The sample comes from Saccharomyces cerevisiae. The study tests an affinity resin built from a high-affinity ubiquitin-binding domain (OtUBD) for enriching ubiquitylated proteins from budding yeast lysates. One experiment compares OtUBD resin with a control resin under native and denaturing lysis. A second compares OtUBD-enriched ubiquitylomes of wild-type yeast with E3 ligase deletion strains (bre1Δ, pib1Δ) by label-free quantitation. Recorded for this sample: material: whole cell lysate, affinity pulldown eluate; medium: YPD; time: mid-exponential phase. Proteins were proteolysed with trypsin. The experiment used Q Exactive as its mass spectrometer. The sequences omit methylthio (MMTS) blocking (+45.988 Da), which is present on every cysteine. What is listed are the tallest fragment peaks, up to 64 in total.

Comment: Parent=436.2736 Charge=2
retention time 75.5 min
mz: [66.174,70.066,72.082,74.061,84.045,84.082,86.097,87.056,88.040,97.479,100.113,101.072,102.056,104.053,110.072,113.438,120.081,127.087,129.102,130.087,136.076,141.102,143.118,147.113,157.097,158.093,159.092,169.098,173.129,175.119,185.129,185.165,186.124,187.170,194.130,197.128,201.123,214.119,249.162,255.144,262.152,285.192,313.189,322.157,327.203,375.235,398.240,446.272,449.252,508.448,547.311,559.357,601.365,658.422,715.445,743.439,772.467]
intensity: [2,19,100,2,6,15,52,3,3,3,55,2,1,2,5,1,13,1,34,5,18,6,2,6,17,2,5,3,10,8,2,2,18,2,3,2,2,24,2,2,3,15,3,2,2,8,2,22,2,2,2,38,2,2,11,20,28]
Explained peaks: 175.119 -> y1 +R | 262.152 -> y2 +S | 375.235 -> y3 +L | 446.272 -> y4 +A | 559.357 -> y5 +L | 658.422 -> y6 +V | 715.445 -> y7 +G | 772.467 -> y8 +G | 157.097 -> b2 +VG | 214.119 -> b3 +G | 313.189 -> b4 +V | 158.093 -> y1-NH3 | 129.102 -> a2 | 186.124 -> a3 | 285.192 -> a4 | 173.129 -> internal LS-CO | 185.129 -> internal LA | 201.123 -> internal LS | 327.203 -> internal GGVL | 72.082 -> immonium V | 86.097 -> immonium L/I
Peptide call: VGGVLALSR
Certainty: 99%
Modifications: none
Error: +4.5 ppm
Share of listed intensity explained: 64%
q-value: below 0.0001
Stretches of unproven order: none